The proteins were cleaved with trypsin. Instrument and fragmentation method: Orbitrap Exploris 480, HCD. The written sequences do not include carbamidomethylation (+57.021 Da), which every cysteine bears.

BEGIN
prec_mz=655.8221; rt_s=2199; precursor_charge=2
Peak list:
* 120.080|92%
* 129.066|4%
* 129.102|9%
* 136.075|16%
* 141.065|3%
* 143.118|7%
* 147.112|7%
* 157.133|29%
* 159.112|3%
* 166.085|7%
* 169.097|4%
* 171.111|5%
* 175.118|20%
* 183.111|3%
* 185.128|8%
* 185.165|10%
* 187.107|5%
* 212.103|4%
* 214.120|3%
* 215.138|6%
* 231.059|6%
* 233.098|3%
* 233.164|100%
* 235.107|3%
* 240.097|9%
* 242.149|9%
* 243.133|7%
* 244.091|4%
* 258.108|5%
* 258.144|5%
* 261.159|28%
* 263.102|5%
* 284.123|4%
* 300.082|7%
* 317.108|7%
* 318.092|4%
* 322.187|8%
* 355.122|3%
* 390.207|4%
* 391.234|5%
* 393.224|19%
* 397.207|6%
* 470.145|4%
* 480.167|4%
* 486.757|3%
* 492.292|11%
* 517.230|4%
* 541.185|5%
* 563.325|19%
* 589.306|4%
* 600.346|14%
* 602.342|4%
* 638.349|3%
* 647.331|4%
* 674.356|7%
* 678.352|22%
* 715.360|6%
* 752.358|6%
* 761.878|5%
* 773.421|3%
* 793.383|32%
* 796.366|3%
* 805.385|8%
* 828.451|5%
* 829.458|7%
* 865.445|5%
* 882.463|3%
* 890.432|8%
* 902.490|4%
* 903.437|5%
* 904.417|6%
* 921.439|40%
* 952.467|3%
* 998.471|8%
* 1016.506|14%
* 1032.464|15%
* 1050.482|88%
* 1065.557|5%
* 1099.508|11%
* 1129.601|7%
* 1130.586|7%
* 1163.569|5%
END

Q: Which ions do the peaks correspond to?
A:
ion	m/z
y1	175.118
y2	322.187
y3	393.224
y4	492.292
y5	563.325
y6	678.352
y7	793.383
y8	921.439
y9	1050.482
y10	1163.569
b2	261.159
b3	390.207
y8-H2O	903.437
y8-NH3	904.417
y9-H2O	1032.464
y9-NH3^2	517.230
a2	233.164
internal AV-CO	143.118
internal AV	171.111
internal IE-CO	215.138
internal DD	231.059
internal EQ-H2O	240.097
internal AVA	242.149
internal IE	243.133
internal QD	244.091
internal EQ	258.108
immonium F	120.080

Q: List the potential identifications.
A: FIEQDDAVAFR, 99%

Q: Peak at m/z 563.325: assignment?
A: That's y5 at m/z 563.325, in other words the last 5 residues (AVAFR), charge 1+.

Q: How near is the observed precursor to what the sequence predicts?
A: Referenced to the computed m/z of 655.8224, the error is -0.5 ppm.

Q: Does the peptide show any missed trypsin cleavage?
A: No site was missed.